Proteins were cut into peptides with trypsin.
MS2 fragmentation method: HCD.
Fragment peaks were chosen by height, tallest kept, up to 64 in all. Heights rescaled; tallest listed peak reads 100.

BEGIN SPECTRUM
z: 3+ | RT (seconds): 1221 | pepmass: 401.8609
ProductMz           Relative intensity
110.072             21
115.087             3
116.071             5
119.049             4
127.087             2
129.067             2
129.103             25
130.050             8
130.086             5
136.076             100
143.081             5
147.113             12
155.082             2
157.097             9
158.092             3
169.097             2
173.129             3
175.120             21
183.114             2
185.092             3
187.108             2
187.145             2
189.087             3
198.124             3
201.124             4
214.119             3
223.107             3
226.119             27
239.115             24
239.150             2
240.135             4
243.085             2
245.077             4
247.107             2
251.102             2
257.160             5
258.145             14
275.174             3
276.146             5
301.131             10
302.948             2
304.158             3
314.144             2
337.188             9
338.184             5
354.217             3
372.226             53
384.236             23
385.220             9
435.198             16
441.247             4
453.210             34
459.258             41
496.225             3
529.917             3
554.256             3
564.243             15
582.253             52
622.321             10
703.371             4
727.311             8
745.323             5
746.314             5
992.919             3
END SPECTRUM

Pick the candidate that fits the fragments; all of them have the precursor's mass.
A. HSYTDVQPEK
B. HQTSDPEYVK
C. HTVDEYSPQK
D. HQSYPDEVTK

(C)
b and y ions that find a matching peak: 2 for A, 1 for B, 10 for C and 1 for D.

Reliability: 0.99
Peak annotations: Imm-Y (136.076), y3 (372.226), b5 (582.253), y4 (459.258), b4 (453.210), int. PQ (226.119), y1-18 (129.103), b2 (239.115), Imm-H (110.072), b4-18 (435.198), b5-18 (564.243), y2-17 (258.145), y1 (147.113), y5 (622.321), int. SP-28 (157.097), b6-18 (727.311), y2-18 (257.160), b6 (745.323), y1-17 (130.086), b3 (338.184), int. TV (201.124), int. DE (245.077), y4-18 (441.247), int. YS-28 (223.107), a5 (554.256), y2 (275.174), int. SP (185.092), y3-18 (354.217), int. TV-28 (173.129), int. PQ-28 (198.124), int. YS (251.102), int. TV-18 (183.114)